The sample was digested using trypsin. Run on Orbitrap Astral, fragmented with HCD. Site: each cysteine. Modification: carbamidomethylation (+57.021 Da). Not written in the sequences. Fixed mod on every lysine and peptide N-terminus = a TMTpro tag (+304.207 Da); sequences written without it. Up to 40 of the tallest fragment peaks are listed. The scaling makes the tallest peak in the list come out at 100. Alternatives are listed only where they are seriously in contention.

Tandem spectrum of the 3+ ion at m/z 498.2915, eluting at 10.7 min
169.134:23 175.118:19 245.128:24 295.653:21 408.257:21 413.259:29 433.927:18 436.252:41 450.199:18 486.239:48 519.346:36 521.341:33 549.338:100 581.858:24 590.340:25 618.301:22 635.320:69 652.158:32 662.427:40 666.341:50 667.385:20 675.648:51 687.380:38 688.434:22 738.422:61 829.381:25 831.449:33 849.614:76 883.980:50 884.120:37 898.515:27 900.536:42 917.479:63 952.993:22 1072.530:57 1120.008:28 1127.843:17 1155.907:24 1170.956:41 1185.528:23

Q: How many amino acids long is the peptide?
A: Number of residues: 11.

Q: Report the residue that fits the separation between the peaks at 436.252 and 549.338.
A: The difference is 113.086, which corresponds to leucine or isoleucine (L/I), residue mass 113.084.

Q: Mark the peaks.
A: {"y1": 175.12, "y6": 635.32, "y8": 831.45, "b1": 436.25, "b2": 549.34, "b3": 662.43, "y6-17": 618.30, "a1": 408.26, "a2": 521.34}

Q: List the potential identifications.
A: MILPVGAANFR
Posterior probability: 99%
Not ruled out: none

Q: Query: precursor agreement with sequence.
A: Error in ppm: -2.0 (calculated m/z 498.2925).

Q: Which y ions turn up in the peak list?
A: y1, y6 and y8.